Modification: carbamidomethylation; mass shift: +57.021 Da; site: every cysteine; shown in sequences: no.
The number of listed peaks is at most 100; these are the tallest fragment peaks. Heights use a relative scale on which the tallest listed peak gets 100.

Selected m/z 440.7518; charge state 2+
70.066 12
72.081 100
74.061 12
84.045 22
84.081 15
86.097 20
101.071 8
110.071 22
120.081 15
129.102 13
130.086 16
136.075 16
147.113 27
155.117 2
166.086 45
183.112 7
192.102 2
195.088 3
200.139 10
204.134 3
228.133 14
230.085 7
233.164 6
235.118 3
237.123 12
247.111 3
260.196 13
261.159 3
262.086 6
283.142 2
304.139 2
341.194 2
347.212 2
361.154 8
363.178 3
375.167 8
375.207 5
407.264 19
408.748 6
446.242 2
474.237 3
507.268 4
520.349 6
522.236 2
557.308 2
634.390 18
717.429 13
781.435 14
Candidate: VM[Oxidation]NIFLK
Probability correct: 99%
Alternative assignments: none in contention
Molecular formula: C41H69N9O10S
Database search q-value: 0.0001
Fragment ions:
y1	147.113
y2	260.196
y3	407.264
y4	520.349
y5	634.390
b2	247.111
b3	361.154
b4	474.237
y1-H2O	129.102
y1-NH3	130.086
y6-CH4SO	717.429
b2-CH4SO	183.112
b5-CH4SO	557.308
a4	446.242
int. NI-CO	200.139
int. NI	228.133
int. IF-CO	233.164
int. IF	261.159
int. M[Oxidation]N	262.086
int. M[Oxidation]NI	375.167
int. M[Oxidation]NIF	522.236
immonium V	72.081
immonium K-NH3	84.081
immonium L/I	86.097
immonium F	120.081

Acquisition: enzyme=trypsin. Instrument of acquisition: Q Exactive Plus.